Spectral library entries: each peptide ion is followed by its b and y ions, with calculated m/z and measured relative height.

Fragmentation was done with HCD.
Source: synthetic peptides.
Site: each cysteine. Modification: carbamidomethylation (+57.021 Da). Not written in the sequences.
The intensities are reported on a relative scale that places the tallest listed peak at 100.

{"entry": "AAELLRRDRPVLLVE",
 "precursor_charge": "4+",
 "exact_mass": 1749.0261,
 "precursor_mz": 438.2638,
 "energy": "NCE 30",
 "MZ": [143.081, 148.060, 247.129, 272.124, 361.212, 393.563, 405.751, 426.586, 455.949, 463.264, 464.281, 493.644, 501.975, 534.998, 536.658, 541.315, 560.337, 639.375, 683.420, 695.917, 739.962, 752.460, 925.521],
 "intensity": [1, 35, 2, 1, 1, 1, 1, 6, 1, 2, 49, 2, 100, 16, 2, 2, 4, 3, 1, 28, 1, 32, 1],
 "annotation": ["b2", "y1", "y2", "b3", "b9 3+", "b10 3+", "b7 2+", "b11 3+", "y11 3+", "b8 2+", "b12 3+", "y12 3+", "b13 3+", "b14 3+", "y13 3+", "b9 2+", "y14 3+", "b11 2+", "y11 2+", "b12 2+", "y12 2+", "b13 2+", "b8"]}

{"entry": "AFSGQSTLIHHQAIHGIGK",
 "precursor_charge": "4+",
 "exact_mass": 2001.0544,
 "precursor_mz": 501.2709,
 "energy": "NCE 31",
 "MZ": [147.113, 204.134, 219.113, 256.153, 317.218, 374.240, 404.232, 412.243, 475.609, 480.772, 504.620, 511.299, 549.302, 566.313, 595.324, 605.844, 624.383, 654.328, 662.386, 695.420, 712.910, 756.426, 820.455, 823.478, 848.966, 892.482, 960.537, 1097.596],
 "intensity": [9, 13, 28, 2, 2, 16, 2, 2, 6, 16, 8, 16, 29, 2, 8, 24, 6, 2, 25, 9, 32, 100, 6, 11, 9, 2, 17, 9],
 "annotation": ["y1", "y2", "b2", "y5 2+", "y3", "y4", "y11 3+", "y8 2+", "y13 3+", "y9 2+", "y14 3+", "y5", "y10 2+", "y16 3+", "y17 3+", "y11 2+", "y6", "b12 2+", "y12 2+", "y7", "y13 2+", "y14 2+", "y15 2+", "y8", "y16 2+", "y17 2+", "y9", "y10"]}

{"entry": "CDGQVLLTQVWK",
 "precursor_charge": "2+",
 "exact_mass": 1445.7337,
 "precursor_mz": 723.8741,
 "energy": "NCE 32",
 "MZ": [147.113, 276.065, 333.086, 333.192, 432.261, 444.271, 461.145, 560.213, 560.319, 661.367, 673.297, 774.451, 786.381, 887.535, 986.603, 1114.662, 1171.683, 1286.710],
 "intensity": [22, 85, 52, 66, 29, 3, 72, 23, 22, 62, 9, 64, 3, 100, 54, 6, 22, 5],
 "annotation": ["y1", "b2", "b3", "y2", "y3", "y7 2+", "b4", "b5", "y4", "y5", "b6", "y6", "b7", "y7", "y8", "y9", "y10", "y11"]}

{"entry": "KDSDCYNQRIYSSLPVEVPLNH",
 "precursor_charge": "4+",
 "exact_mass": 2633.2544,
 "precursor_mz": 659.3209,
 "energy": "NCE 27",
 "MZ": [156.077, 240.632, 270.120, 290.166, 383.204, 446.188, 452.748, 480.257, 579.325, 609.949, 640.788, 708.367, 722.320, 765.836, 807.436, 809.352, 865.894, 904.489, 963.954, 1028.476],
 "intensity": [46, 16, 10, 3, 6, 2, 50, 70, 16, 4, 6, 19, 6, 3, 11, 36, 100, 16, 13, 23],
 "annotation": ["y1", "y4 2+", "y2", "y5 2+", "y3", "b4", "y8 2+", "y4", "y5", "b15 3+", "b10 2+", "y6", "b11 2+", "b12 2+", "y7", "b13 2+", "b14 2+", "y8", "b16 2+", "b17 2+"]}

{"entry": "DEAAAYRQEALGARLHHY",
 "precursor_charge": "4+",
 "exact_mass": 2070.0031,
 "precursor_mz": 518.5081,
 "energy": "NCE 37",
 "MZ": [182.081, 245.077, 316.114, 319.140, 456.199, 483.767, 484.260, 519.286, 538.615, 562.294, 585.973, 609.652, 796.421, 842.937, 853.443, 878.456, 966.527],
 "intensity": [27, 100, 19, 60, 3, 4, 9, 12, 11, 18, 23, 38, 4, 12, 14, 5, 7],
 "annotation": ["y1", "b2", "b3", "y2", "y3", "y8 2+", "y12 3+", "y9 2+", "y13 3+", "y14 3+", "y15 3+", "y16 3+", "y6", "y14 2+", "y7", "y15 2+", "y8"]}

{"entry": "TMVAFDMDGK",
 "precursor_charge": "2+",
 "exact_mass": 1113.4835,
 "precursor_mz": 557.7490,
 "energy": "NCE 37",
 "MZ": [147.113, 204.134, 233.095, 319.161, 332.164, 450.202, 565.229, 712.297, 783.334, 882.403],
 "intensity": [20, 59, 100, 51, 14, 45, 40, 40, 60, 48],
 "annotation": ["y1", "y2", "b2", "y3", "b3", "y4", "y5", "y6", "y7", "y8"]}

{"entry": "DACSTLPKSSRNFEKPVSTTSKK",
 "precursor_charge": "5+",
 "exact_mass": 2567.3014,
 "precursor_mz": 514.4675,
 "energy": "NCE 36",
 "MZ": [147.113, 187.071, 275.208, 326.187, 347.102, 362.240, 424.248, 463.287, 488.295, 507.951, 564.335, 565.972, 608.671, 626.351, 641.022, 651.367, 678.716, 683.372, 712.399, 741.409, 750.436, 847.488, 848.455, 912.502, 961.029],
 "intensity": [79, 52, 13, 4, 10, 17, 45, 15, 5, 3, 20, 10, 9, 4, 100, 76, 15, 8, 14, 18, 16, 34, 26, 5, 18],
 "annotation": ["y1", "b2", "y2", "y6 2+", "b3", "y3", "y8 2+", "y4", "y9 2+", "y13 3+", "y5", "y15 3+", "y16 3+", "y11 2+", "y17 3+", "y6", "y18 3+", "y12 2+", "y19 3+", "y20 3+", "y7", "y8", "y15 2+", "y16 2+", "y17 2+"]}

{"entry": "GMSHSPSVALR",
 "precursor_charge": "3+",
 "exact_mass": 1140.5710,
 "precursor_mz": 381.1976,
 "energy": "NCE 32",
 "MZ": [175.119, 189.069, 207.084, 288.203, 359.240, 413.160, 458.309, 477.262, 500.192, 545.341, 642.393, 684.277, 729.425],
 "intensity": [79, 4, 8, 38, 100, 4, 30, 6, 17, 21, 41, 8, 77],
 "annotation": ["y1", "b2", "b4 2+", "y2", "y3", "b4", "y4", "y9 2+", "b5", "y5", "y6", "b7", "y7"]}

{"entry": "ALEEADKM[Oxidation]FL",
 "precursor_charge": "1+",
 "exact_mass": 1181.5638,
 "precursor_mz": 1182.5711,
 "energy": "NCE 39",
 "MZ": [185.128, 279.170, 314.171, 426.206, 443.214, 514.251, 554.301, 629.278, 757.373],
 "intensity": [100, 8, 56, 10, 38, 13, 7, 15, 7],
 "annotation": ["b2", "y2", "b3", "y3", "b4", "b5", "y4", "b6", "b7"]}

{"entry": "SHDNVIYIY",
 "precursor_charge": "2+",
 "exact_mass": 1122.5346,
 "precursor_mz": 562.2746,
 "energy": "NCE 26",
 "MZ": [182.081, 225.098, 277.122, 295.165, 333.664, 340.125, 415.196, 454.168, 458.229, 471.738, 553.237, 571.313, 666.321, 829.384, 942.468],
 "intensity": [40, 1, 1, 23, 10, 1, 20, 2, 4, 2, 20, 1, 58, 100, 30],
 "annotation": ["y1", "b2", "b5 2+", "y2", "b6 2+", "b3", "b7 2+", "b4", "y3", "b8 2+", "b5", "y4", "b6", "b7", "b8"]}

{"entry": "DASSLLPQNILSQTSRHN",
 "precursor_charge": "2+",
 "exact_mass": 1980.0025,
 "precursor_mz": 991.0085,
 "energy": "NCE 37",
 "MZ": [133.061, 187.071, 274.103, 361.135, 474.219, 513.253, 614.300, 697.860, 742.359, 829.391, 942.475, 1169.602, 1394.714, 1507.798],
 "intensity": [15, 64, 19, 29, 31, 16, 26, 16, 16, 42, 52, 29, 100, 13],
 "annotation": ["y1", "b2", "b3", "b4", "b5", "y4", "y5", "y12 2+", "y6", "y7", "y8", "y10", "y12", "y13"]}

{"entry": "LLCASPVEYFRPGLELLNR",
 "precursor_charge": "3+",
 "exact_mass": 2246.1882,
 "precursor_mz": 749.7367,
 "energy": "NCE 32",
 "MZ": [175.119, 227.175, 387.206, 458.243, 515.330, 534.320, 607.854, 689.385, 753.907, 803.441, 851.967, 895.483, 911.531, 931.002, 1011.017, 1067.559],
 "intensity": [10, 17, 12, 1, 6, 2, 5, 13, 12, 6, 100, 81, 10, 78, 96, 9],
 "annotation": ["y1", "b2", "b3", "b4", "y4", "y9 2+", "y10 2+", "y11 2+", "y12 2+", "y13 2+", "y14 2+", "y15 2+", "y8", "y16 2+", "y17 2+", "y18 2+"]}